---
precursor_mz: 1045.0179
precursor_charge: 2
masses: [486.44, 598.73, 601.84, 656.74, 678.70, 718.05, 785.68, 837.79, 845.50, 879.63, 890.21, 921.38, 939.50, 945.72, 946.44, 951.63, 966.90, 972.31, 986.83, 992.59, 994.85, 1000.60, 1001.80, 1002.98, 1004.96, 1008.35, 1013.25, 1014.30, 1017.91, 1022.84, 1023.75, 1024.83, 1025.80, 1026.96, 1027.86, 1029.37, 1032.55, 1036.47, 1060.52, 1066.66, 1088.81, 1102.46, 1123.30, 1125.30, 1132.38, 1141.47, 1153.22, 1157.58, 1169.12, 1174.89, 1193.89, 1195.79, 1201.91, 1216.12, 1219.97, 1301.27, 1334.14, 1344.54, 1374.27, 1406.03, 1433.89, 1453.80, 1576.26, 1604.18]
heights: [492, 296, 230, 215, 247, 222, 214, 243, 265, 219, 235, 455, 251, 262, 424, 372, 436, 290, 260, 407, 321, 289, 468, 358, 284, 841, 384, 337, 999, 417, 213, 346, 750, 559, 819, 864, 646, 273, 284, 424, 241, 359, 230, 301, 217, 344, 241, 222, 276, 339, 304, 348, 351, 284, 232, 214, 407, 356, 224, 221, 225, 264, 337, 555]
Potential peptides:
#1 LRDELENMSSEEAVPLTR - 0.90
Theoretical neutral mass: 2088.0157 Da; Mass error: +2.6 ppm; Share of listed intensity explained: 16%
Fragment assignments: b14 = 1604.18, y4 = 486.44, y9 or b8 = 1001.80, y12 = 1334.14, y14 = 1576.26, parent-H2O++ = 1036.47, y10 or b9 = 1088.81, y11 = 1219.97, b12 = 1433.89, y6 = 656.74, y7 = 785.68

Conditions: The analysed material came from Selaginella moellendorffii. The digesting enzyme was trypsin. The mass spectrometer was Orbitrap Fusion Lumos. Expect fragment mass errors of up to 0.5 m/z.